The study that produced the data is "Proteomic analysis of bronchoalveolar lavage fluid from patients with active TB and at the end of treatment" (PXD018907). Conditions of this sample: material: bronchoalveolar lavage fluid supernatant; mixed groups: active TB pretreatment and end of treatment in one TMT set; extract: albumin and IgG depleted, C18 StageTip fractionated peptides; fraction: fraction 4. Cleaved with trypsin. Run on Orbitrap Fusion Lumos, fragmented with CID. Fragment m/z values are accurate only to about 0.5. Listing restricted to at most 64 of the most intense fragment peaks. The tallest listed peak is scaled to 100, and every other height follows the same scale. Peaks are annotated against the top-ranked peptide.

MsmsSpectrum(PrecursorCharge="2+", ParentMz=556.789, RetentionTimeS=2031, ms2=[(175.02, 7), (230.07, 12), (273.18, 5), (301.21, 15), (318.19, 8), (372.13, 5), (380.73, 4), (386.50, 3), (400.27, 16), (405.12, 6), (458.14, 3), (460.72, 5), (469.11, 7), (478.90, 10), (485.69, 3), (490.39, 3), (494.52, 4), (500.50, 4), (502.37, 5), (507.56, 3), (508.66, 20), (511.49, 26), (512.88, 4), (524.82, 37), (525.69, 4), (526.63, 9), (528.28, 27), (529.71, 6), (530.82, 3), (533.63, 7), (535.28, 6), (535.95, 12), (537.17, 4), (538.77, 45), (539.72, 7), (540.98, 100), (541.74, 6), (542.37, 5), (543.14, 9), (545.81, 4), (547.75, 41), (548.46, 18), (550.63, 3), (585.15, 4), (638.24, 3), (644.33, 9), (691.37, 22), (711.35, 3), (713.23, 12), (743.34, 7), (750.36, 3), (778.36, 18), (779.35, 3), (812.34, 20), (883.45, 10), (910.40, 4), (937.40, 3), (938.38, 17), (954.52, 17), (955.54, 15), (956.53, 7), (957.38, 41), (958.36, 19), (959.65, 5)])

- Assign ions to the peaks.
  y1 +R 175.02; y4 +YSC[+57.0215] 585.15; y5 +Q 713.23; y6 +V 812.34; b1 +[+229.1629]-A 301.21; b2 +V 400.27; b3 +Q 528.28; b4 +Y 691.37; b5 +S 778.36; b6 +C[+57.0215] 938.38; y2-NH3 318.19; y3-NH3 405.12; a1 273.18; a5 750.36; a6 910.40; prec-H2O^2+ 547.75; b5 isotope 779.35

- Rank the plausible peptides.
  [+229.1629]-AVQYSC[+57.0215]R [very strong, 99%]

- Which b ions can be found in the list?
  b1, b2, b3, b4, b5 and b6.

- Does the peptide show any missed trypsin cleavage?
  Count: 0.

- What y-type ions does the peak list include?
  y1, y4, y5 and y6.